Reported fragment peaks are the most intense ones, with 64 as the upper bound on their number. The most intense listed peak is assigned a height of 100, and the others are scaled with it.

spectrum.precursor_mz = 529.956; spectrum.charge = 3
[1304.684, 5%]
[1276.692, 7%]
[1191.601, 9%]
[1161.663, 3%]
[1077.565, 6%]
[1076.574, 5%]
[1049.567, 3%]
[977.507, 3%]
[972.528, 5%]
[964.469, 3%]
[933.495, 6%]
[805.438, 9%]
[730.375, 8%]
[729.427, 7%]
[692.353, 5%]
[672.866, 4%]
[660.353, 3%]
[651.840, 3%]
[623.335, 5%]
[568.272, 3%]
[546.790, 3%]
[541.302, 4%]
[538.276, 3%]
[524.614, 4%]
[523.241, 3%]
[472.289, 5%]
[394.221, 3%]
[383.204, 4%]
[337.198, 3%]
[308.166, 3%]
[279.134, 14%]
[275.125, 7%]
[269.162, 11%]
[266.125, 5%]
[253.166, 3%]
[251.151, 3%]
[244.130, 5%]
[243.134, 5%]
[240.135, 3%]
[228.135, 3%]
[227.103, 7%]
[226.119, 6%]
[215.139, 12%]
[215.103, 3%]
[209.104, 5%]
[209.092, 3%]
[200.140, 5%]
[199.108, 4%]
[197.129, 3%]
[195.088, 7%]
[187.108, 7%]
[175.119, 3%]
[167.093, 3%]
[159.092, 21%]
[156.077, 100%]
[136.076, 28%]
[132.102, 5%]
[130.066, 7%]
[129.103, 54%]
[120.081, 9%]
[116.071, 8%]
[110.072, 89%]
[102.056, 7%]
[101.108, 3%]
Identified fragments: 156.077 -> y1; 269.162 -> y2; 383.204 -> y3; 623.335 -> y10++; 672.866 -> y11++; 730.375 -> y12++; 244.130 -> b2; 546.790 -> b9++; 660.353 -> b11++; 251.151 -> y2-H2O; 240.135 -> y4-NH3++; 226.119 -> b2-H2O; 227.103 -> b2-NH3; 538.276 -> b9-NH3++; 651.840 -> b11-NH3++; 101.108 -> a1; 187.108 -> int(DV-CO); 197.129 -> int(TI-H2O); 200.140 -> int(IN-CO); 215.103 -> int(DV); 215.139 -> int(TI); 228.135 -> int(IN); 102.056 -> imm. E; 110.072 -> imm. H; 136.076 -> imm. Y
First choice: KDVVTREYTINLH
Confidence: almost certain, 99%
PTMs: none | Theoretical neutral mass: 1586.8417 Da | Bonds covered: 7 of 12 | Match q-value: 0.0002

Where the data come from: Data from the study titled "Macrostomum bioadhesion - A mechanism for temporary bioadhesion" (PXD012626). The sample was prepared from Macrostomum lignano. Sample conditions: strain: DV1; material: tail tissue; extract: deglycosylated. Peptides were produced with Lys-N as the protease. Recorded with HCD fragmentation (instrument: Q Exactive).